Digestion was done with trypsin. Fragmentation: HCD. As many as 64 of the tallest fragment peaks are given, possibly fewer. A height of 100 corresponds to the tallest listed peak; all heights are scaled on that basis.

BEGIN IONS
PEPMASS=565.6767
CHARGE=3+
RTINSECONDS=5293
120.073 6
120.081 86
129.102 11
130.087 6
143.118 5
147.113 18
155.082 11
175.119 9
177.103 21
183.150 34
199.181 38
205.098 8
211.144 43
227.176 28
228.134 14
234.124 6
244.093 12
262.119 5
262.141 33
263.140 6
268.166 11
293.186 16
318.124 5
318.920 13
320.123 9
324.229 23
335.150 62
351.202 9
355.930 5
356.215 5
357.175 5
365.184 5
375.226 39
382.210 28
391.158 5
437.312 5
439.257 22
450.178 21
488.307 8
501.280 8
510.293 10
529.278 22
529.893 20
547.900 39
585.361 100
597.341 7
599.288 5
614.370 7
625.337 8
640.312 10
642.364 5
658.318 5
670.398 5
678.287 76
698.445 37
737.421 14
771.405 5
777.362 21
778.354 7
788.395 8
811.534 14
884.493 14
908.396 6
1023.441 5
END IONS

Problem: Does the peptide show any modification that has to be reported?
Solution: Negative.

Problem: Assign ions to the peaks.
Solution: 585.361 [y5+], 120.081 [imm(F)], 211.144 [int LP], 375.226 [y3+], 199.181 [a2+], 698.445 [y6+], 183.150 [int LP-CO], 262.141 [y2+], 227.176 [b2+], 382.210 [int PGLN], 324.229 [int LLP], 529.278 [int PGLNF], 439.257 [int PIID], 147.113 [y1+], 293.186 [y5++], 228.134 [int LN], 811.534 [y7+], 737.421 [b7+], 884.493 [b8+], 155.082 [int PG], 129.102 [y1-H2O+], 268.166 [int PGL], 510.293 [b5+], 488.307 [y4+], 130.087 [y1-NH3+], 234.124 [int NF-CO], 356.215 [b3+], 642.364 [int PGLNFL], 437.312 [int LLPI], 262.119 [int NF], 670.398 [y12++]

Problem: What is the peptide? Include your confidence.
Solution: ILEPGLNFLLPIIDK
ID confidence: almost certain, 99%
Next best: none close

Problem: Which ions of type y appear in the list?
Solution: y1, y2, y3, y4, y5, y6, y7 and y12.

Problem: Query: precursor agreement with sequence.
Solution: Using the theoretical m/z of 565.6746, one obtains an error of +3.8 ppm.